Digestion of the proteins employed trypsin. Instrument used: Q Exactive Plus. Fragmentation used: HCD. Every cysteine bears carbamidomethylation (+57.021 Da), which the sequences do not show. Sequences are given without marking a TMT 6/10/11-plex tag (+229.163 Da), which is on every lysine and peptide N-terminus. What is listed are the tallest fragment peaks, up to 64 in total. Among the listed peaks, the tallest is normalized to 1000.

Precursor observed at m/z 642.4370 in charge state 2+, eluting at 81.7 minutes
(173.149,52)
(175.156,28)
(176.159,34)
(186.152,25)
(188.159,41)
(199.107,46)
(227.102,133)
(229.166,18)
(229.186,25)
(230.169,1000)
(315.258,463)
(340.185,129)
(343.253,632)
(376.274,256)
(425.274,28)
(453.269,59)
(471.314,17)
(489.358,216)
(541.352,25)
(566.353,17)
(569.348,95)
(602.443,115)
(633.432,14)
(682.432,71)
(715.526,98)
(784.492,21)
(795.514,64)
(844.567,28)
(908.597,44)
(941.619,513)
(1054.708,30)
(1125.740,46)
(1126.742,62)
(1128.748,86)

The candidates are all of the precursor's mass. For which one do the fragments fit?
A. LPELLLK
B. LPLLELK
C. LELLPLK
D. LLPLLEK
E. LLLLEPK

Option A. Looking at matched b and y ions, we get 12 for A, 8 for B, 7 for C, 5 for D and 5 for E.

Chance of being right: 99%
Explained peaks: 199.107: internal PE-28, 227.102: internal PE, 230.169: tag ion, 315.258: a1, 340.185: internal PEL, 343.253: b1, 376.274: y1, 453.269: internal PELL, 471.314: y6^2, 489.358: y2, 541.352: a3, 566.353: internal PELLL, 569.348: b3, 602.443: y3, 633.432: precursor-18^2, 682.432: b4, 715.526: y4, 795.514: b5, 844.567: y5, 908.597: b6, 941.619: y6